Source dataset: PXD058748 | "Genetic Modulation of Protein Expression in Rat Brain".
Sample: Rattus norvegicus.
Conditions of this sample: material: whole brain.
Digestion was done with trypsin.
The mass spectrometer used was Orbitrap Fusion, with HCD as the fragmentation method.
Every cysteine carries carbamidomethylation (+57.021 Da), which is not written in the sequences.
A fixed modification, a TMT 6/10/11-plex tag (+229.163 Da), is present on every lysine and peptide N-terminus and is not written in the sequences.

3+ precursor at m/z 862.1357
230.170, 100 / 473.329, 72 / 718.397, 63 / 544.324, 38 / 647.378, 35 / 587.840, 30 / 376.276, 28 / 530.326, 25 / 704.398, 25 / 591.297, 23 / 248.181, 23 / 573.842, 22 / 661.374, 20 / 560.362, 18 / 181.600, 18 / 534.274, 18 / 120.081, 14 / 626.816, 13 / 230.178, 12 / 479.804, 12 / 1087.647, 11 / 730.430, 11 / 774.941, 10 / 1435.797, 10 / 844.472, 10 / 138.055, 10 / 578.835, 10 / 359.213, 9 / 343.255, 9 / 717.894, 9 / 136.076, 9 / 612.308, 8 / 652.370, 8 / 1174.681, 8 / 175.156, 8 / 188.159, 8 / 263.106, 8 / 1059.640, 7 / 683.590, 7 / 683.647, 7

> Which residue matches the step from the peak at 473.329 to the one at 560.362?
Observed 87.033, residue mass 87.032, matched to serine (S).

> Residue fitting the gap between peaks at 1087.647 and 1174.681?
Here the gap is 87.034, a match for serine (S) with its residue mass of 87.032.

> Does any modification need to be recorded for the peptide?
Yes. Modification(s): oxidation on M13.

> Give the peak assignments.
y1 (376.276) | y2 (473.329) | y3 (560.362) | b1 (343.255) | b4²⁺ (479.804) | b5 (1087.647) | b5²⁺ (544.324) | b6 (1174.681) | b6²⁺ (587.840) | b7²⁺ (661.374) | b8 (1435.797) | b8²⁺ (718.397) | b9²⁺ (774.941) | y5-CH4SO (730.430) | y6-CH4SO (844.472) | b6-H2O²⁺ (578.835) | b7-H2O²⁺ (652.370) | a5 (1059.640) | imm. F (120.081) | intact tag (230.170)

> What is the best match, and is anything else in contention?
LKEEESFNIQNSM[Oxidation]SPK (99%)